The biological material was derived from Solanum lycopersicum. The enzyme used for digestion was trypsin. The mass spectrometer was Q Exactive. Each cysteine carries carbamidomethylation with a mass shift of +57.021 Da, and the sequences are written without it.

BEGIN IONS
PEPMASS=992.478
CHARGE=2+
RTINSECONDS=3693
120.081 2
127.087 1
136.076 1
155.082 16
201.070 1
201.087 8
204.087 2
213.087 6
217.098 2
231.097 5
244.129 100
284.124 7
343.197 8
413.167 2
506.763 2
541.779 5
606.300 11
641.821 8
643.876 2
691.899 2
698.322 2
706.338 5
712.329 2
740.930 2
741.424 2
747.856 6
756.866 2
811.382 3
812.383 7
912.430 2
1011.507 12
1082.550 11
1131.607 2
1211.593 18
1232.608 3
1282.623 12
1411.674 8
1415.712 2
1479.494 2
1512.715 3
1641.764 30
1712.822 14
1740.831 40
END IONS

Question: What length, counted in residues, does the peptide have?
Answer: 19 amino acid residues.

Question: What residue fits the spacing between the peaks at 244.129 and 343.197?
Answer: Observed difference: 99.068. Matching residue: valine (V). Residue mass: 99.068.

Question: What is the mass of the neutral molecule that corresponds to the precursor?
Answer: 1982.941 Da [(m/z − 1.00728) × 2].

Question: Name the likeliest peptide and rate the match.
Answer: LDRPAEETVAEAETEVPGA
Estimated confidence: 0.99
Other candidates: none close

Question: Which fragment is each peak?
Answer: 244.129 [y3+], 1740.831 [b16+], 1641.764 [b15+], 1211.593 [b11+], 155.082 [PG internal], 1282.623 [b12+], 1011.507 [b9+], 1082.550 [b10+], 606.300 [b11++], 1411.674 [b13+], 641.821 [b12++], 201.087 [AE internal], 343.197 [y4+], 812.383 [b15-H2O++], 213.087 [ET-H2O internal], 747.856 [b14-H2O++], 706.338 [b13++], 541.779 [b10++], 231.097 [ET internal], 1512.715 [b14+], 756.866 [b14++], 127.087 [PG-CO internal]

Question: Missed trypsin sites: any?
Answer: None.